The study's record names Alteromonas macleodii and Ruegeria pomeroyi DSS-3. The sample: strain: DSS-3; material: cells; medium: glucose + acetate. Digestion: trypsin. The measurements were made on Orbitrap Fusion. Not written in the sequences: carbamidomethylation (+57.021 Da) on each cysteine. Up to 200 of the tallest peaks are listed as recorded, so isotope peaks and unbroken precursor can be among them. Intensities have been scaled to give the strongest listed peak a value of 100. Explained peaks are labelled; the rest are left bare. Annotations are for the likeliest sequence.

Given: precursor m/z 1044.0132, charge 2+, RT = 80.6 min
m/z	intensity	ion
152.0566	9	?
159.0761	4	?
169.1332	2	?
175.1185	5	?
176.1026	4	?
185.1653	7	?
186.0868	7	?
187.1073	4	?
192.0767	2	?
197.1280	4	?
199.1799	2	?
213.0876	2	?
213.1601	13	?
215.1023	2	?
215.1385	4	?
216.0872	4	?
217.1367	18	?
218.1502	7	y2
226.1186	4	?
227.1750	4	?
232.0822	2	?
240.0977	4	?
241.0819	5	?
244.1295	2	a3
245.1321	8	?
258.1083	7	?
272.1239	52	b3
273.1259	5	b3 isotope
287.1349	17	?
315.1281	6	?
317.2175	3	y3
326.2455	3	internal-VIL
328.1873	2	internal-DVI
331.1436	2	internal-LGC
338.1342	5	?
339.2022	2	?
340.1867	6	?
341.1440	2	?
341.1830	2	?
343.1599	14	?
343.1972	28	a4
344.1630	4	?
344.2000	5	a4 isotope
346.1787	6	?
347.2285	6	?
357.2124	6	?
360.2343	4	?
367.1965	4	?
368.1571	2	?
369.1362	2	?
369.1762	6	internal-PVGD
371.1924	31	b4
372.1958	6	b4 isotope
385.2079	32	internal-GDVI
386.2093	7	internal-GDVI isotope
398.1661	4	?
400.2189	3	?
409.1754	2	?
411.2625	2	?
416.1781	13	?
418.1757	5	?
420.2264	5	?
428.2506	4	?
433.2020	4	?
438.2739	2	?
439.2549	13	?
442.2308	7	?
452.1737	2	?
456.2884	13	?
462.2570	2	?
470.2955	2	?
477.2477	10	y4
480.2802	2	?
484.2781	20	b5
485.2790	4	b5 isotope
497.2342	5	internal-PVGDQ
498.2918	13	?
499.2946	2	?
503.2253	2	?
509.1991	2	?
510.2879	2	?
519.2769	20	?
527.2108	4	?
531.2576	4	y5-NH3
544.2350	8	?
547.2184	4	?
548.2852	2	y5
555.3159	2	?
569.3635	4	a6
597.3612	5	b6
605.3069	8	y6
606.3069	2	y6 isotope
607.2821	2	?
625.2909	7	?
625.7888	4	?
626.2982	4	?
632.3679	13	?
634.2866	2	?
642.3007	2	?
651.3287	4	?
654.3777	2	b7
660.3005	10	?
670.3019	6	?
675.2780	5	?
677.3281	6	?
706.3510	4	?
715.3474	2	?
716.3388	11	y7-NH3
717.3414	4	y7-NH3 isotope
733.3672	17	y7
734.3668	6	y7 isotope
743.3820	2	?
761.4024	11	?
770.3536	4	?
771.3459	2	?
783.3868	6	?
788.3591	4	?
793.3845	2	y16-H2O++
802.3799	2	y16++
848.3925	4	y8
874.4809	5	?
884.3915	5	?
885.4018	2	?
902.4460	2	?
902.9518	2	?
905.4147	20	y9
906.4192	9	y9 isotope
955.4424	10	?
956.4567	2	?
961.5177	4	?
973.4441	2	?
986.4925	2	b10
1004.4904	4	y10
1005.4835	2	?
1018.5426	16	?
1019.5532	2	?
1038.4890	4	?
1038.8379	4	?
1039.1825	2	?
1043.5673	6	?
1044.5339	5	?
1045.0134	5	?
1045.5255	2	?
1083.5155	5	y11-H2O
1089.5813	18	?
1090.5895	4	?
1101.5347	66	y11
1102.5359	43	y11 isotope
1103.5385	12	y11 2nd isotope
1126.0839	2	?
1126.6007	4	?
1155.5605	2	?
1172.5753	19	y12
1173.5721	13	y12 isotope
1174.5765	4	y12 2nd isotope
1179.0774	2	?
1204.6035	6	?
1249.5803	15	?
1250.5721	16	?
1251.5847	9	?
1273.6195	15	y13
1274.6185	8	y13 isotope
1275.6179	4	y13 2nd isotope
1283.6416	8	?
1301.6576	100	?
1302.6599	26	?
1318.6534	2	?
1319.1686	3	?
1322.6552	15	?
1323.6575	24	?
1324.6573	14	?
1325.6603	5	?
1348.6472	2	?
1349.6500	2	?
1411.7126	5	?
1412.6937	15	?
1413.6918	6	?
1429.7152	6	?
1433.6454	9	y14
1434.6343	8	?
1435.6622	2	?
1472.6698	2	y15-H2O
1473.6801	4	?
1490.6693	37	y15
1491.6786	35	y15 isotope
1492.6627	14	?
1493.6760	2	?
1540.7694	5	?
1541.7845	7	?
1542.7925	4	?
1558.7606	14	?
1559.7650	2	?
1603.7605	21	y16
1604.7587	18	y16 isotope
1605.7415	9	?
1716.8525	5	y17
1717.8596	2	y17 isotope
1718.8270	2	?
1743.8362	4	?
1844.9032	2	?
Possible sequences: {"VGDVILGCTAPVGDQGACVAK": "99%"}
Mods: only the fixed ones
Elemental formula: C87H147N25O30S2
Precursor mass error: -3.3 ppm
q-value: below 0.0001
Protein: Acetyl-CoA acyltransferase/thiolase (SPOA0425, Q5LKF6)
Residues: 51-71
Taxon: Ruegeria pomeroyi
Measured neutral mass: 2086.012 Da
Residues the ladder does not order: V1-D3, A20-K21
Apparently also in the isolation window: MITGQEQPDAGSIEIGDTVK (2+, m/z 1045.01): b2 245.13, b3 346.18, y3 347.23, y4 462.26, y5 519.28, b6 660.30, y7 761.40, b7 788.36, y9 961.52, y10 1018.54, y11 1089.58, y12 1204.60, y13 1301.66, y14 1429.72, y15 1558.76, y17 1743.84